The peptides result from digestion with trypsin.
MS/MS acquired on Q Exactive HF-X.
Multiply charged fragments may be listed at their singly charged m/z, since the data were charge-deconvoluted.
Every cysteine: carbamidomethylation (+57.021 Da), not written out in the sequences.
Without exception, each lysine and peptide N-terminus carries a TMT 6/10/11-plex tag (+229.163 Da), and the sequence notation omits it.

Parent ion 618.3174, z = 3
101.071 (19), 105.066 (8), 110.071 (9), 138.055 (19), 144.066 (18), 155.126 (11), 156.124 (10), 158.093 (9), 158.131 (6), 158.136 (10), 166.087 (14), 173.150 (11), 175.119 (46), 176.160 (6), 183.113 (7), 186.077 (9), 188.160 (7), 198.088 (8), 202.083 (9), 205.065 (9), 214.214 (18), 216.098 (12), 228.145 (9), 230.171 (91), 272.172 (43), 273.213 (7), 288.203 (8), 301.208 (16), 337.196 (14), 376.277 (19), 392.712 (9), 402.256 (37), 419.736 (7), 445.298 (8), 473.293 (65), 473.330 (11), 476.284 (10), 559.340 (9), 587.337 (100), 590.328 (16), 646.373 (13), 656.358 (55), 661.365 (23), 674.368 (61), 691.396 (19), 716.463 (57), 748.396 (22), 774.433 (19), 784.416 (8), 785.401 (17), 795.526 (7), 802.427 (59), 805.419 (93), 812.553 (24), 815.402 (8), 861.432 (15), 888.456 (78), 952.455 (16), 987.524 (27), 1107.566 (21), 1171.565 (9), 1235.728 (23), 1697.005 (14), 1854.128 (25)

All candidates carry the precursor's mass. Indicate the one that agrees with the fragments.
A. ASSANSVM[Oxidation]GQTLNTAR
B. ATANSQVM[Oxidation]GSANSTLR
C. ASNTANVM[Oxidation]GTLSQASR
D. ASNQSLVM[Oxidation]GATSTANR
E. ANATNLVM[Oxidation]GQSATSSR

Answer: B
The number of matched b and y ions is 2 for A, 14 for B, 4 for C, 2 for D and 3 for E.

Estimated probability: 99%
Annotated peaks:
175.119 y1
288.203 y2
476.284 y4
590.328 y5
661.365 y6
748.396 y7
805.419 y8
952.455 y9
301.208 b1
402.256 b2
473.293 b3
587.337 b4
674.368 b5
802.427 b6
158.093 y1-NH3
888.456 y9-CH4SO
987.524 y10-CH4SO
656.358 b5-H2O
784.416 b6-H2O
785.401 b6-NH3
273.213 a1
445.298 a3
559.340 a4
646.373 a5
774.433 a6
198.088 int(SQ-H2O)
202.083 int(NS)
205.065 int(M[Oxidation]G)
216.098 int(SQ)
101.071 Q immonium
230.171 whole tag